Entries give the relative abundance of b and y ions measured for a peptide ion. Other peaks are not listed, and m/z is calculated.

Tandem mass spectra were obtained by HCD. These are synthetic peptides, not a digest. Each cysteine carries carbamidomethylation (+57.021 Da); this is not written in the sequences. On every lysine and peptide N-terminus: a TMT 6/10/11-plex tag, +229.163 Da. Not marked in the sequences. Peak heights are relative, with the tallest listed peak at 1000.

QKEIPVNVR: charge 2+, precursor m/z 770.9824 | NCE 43
175.119; 1000 "y1"
479.310; 688 "b4^2"
844.529; 623 "b3"
697.436; 506 "y6"
584.352; 455 "y5"
358.229; 390 "b1"
634.392; 247 "b7^2"
957.613; 247 "b4"
527.837; 195 "b5^2"
577.371; 182 "b6^2"
274.187; 169 "y2"
388.230; 130 "y3"
715.487; 130 "b2"
826.478; 117 "y7"
1366.846; 117 "b8"
592.372; 78 "y8^2"
1183.736; 78 "y8"

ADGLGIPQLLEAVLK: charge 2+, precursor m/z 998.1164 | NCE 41
643.361; 1000 "b5"
416.234; 560 "b2"
376.276; 460 "y1"
756.445; 410 "b6"
489.360; 310 "y2"
586.340; 290 "b4"
473.256; 280 "b3"
301.207; 180 "b1"
659.465; 140 "y4"
588.428; 120 "y3"
1239.787; 110 "y9"
788.508; 70 "y5"
981.557; 70 "b8"
901.592; 50 "y6"
1014.676; 30 "y7"
1094.641; 30 "b9"
1336.767; 20 "b11"
1207.725; 10 "b10"
1407.804; 10 "b12"

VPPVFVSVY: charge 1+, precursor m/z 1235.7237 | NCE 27
907.492; 1000 "y8"
868.549; 140 "b6"
1054.650; 130 "b8"
329.239; 120 "b1"
769.481; 80 "b5"
955.581; 80 "b7"
622.413; 70 "b4"
426.291; 20 "b2"
810.440; 10 "y7"

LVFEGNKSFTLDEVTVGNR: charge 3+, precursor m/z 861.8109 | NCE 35
343.254; 1000 "b1"
774.410; 944 "y7"
905.511; 889 "b12^2"
442.323; 611 "b2"
970.032; 556 "b13^2"
175.119; 500 "y1"
1071.555; 444 "y17^2"
1121.089; 444 "y18^2"
933.500; 389 "y15^2"
623.882; 333 "b7^2"
645.368; 333 "y6"
718.434; 333 "b4"
1205.157; 333 "b18^2"
667.398; 278 "b8^2"
740.932; 278 "b9^2"
791.456; 278 "b10^2"
889.437; 278 "y8"
1103.569; 278 "y10"
1337.670; 278 "y12"
346.183; 222 "y3"
546.299; 222 "y5"
589.391; 222 "b3"
847.998; 222 "b11^2"
1002.521; 222 "y9"
1019.567; 222 "b14^2"
445.252; 167 "y4"
998.021; 167 "y16^2"
1070.091; 167 "b15^2"
1250.638; 167 "y11"
904.989; 111 "y14^2"

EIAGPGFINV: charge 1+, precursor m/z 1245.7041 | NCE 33
543.334; 1000 "b3"
600.355; 870 "b4"
901.498; 840 "b7"
472.297; 780 "b2"
359.213; 760 "b1"
754.430; 440 "b6"
1014.582; 420 "b8"
1128.625; 300 "b9"
646.356; 270 "y6"
703.377; 160 "y7"
697.408; 50 "b5"
774.414; 50 "y8"
232.129; 40 "y2"
345.213; 40 "y3"
887.499; 30 "y9"

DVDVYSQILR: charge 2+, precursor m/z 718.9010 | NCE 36
559.292; 1000 "b3"
878.509; 879 "y7"
175.119; 758 "y1"
658.361; 727 "b4"
345.197; 576 "b1"
1036.515; 515 "b7"
1092.605; 455 "y9"
821.424; 394 "b5"
908.456; 242 "b6"
993.536; 242 "y8"
779.441; 212 "y6"
1149.599; 212 "b8"
444.266; 151 "b2"
1262.683; 151 "b9"
616.378; 121 "y5"
288.203; 91 "y2"
401.287; 61 "y3"

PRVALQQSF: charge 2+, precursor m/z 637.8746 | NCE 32
511.819; 1000 "b7^2"
447.790; 600 "b6^2"
555.335; 580 "b8^2"
894.572; 560 "b6"
766.514; 290 "b5"
253.118; 280 "y2"
166.086; 270 "y1"
1022.631; 180 "b7"
653.430; 160 "b4"
383.760; 130 "b5^2"
381.177; 80 "y3"
582.393; 60 "b3"
327.223; 50 "b1"
1109.663; 40 "b8"
509.235; 20 "y4"